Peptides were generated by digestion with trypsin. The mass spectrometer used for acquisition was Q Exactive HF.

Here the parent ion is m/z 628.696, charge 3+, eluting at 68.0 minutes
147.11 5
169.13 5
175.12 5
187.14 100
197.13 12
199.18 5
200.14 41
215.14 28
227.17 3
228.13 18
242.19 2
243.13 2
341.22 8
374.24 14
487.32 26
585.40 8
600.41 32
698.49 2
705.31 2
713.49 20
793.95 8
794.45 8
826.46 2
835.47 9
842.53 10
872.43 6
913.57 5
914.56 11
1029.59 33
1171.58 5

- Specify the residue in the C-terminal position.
  K (lysine).

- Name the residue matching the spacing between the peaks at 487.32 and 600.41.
  The two peaks differ by 113.09; this matches leucine or isoleucine (L/I), residue mass 113.08.

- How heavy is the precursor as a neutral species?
  Result 1883.066 Da; calc: (m/z − 1.00728) × 3.

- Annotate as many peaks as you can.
  y(1) +K = 147.11, y(3) +NI = 374.24, y(4) +L = 487.32, y(5) +I = 600.41, y(6) +I = 713.49, y(7) +E = 842.53, y(8) +A = 913.57, y(15)(2+) = 835.47, b(2) +TI = 215.14, b(8) = 872.43, b(11) +VAE = 1171.58, y(2)-H2O = 242.19, y(15)-H2O(2+) = 826.46, b(2)-H2O = 197.13, a(2) = 187.14, internal II-CO = 199.18, internal LN-CO = 200.14, internal II = 227.17, internal LN = 228.13, internal IE = 243.13, internal ILN = 341.22

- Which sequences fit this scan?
  TIEGVKEDVAEIILNIK
Confidence: 0.99

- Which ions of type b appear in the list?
  b2, b8 and b11.

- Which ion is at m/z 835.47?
  The ion y(15)(2+) accounts for m/z 835.47: the last 15 residues (EGVKEDVAEIILNIK), charge 2+.